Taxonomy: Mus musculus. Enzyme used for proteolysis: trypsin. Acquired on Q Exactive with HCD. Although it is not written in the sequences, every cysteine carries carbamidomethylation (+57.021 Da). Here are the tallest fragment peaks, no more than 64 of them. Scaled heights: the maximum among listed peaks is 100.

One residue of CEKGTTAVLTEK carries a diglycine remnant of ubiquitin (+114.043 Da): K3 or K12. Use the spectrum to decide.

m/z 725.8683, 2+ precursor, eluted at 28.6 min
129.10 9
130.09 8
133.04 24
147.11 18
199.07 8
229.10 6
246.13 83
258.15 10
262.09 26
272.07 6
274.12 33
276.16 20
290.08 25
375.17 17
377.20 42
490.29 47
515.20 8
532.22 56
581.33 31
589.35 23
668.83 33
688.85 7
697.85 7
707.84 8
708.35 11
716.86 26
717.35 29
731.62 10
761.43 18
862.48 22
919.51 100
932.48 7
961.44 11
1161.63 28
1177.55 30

Modification at K3 explains y4 at 490.29, b3 at 532.22 and y9 at 919.51; modification at K12 does not. Site = K3; peptide = CEK[GG]GTTAVLTEK.

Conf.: 90%
Annotated peaks: y1-H2O at 129.10, y1-NH3 at 130.09, a1 at 133.04, y1 at 147.11, y2-H2O at 258.15, a2 at 262.09, b2-H2O at 272.07, y2 at 276.16, b2 at 290.08, y3 at 377.20, y4 at 490.29, b3-NH3 at 515.20, b3 at 532.22, y10++ at 581.33, y5 at 589.35, prec-H2O++ at 716.86, prec-NH3++ at 717.35, y7 at 761.43, y8 at 862.48, y9 at 919.51, b8 at 961.44, y10 at 1161.63